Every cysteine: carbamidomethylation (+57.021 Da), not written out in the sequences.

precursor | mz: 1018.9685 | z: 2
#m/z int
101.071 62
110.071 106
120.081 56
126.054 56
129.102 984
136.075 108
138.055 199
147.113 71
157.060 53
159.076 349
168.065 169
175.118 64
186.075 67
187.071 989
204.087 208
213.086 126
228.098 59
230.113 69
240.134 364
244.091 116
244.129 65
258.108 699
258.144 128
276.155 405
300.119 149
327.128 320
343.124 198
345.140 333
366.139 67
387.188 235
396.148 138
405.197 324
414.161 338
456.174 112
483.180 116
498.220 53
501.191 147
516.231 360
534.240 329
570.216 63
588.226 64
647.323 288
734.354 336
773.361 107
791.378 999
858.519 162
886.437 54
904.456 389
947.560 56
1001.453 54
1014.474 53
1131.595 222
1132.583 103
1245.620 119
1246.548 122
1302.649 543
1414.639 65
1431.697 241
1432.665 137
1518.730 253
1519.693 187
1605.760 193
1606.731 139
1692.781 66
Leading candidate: DAASSSSEGNLNLGSLEEKE
Match probability: 0.99
Also possible: none in contention
Formula: C81H133N23O38 | Precursor error: +2.1 ppm | Bond coverage: 16 of 19 | Neutral mass: 2035.922 Da | Order not fixed by the main ion series: D1-A2, L11-N12, K19-E20
Matched peaks:
791.378: y7
187.071: b2
258.108: b3
1302.649: y12
276.155: y2
904.456: y8
516.231: y4-H2O
159.076: a2
414.161: b5-H2O
734.354: y6
345.140: b4
534.240: y4
405.197: y3
327.128: b4-H2O
647.323: y5
1518.730: y14
1431.697: y13
387.188: y3-H2O
1131.595: y10
1605.760: y15
501.191: b6-H2O
258.144: y2-H2O
1246.548: b13
1245.620: y11
773.361: y7-H2O
230.113: a3
1692.781: y16
588.226: b7-H2O

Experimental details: The material is from Homo sapiens. Experimental condition: material: ejaculated spermatozoa. The peptide ions were fragmented by HCD.